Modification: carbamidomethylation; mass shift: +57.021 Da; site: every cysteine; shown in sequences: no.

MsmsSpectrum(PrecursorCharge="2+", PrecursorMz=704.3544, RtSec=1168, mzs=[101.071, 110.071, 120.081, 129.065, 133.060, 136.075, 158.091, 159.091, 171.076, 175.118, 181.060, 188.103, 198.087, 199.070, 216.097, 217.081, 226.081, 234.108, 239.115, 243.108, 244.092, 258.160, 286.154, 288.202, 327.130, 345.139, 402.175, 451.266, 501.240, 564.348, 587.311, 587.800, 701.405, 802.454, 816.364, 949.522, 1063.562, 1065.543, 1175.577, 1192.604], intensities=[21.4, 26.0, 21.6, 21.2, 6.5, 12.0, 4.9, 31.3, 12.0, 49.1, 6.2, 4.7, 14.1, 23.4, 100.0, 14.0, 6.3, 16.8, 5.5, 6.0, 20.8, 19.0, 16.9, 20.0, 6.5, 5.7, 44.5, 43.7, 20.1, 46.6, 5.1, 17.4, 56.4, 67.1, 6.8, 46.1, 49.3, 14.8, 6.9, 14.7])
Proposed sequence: TNQ[+0.9840]NFTHLYLR, 0.99
Modifications: deamidation on Q3
Chemical formula: C63H94N18O19
Error: -0.0 ppm
Bond coverage: 9 of 10
From protein: NACHT, LRR and PYD domains-containing protein 3 (Nlrp3, Q8R4B8)
Observed mass: 1406.694 Da
Fragment annotation: imm H 110.071 | imm F 120.081 | imm Y 136.075 | y(1)-NH3 158.091 | y(1) 175.118 | a(2) 188.103 | b(2)-H2O 198.087 | b(2)-NH3 199.070 | b(2) 216.097 | internal TH 239.115 | internal NQ[+0.9840] 244.092 | y(2) 288.202 | b(3)-H2O 327.130 | b(3) 345.139 | y(3) 451.266 | y(4) 564.348 | y(9)-H2O++ 587.800 | y(5) 701.405 | y(6) 802.454 | y(7) 949.522 | y(8) 1063.562 | y(9)-NH3 1175.577 | y(9) 1192.604

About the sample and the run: Sampled organism(s): Mus musculus. Enzymatic digestion was performed using trypsin. For these measurements the instrument was Q Exactive HF and fragmentation was done by HCD.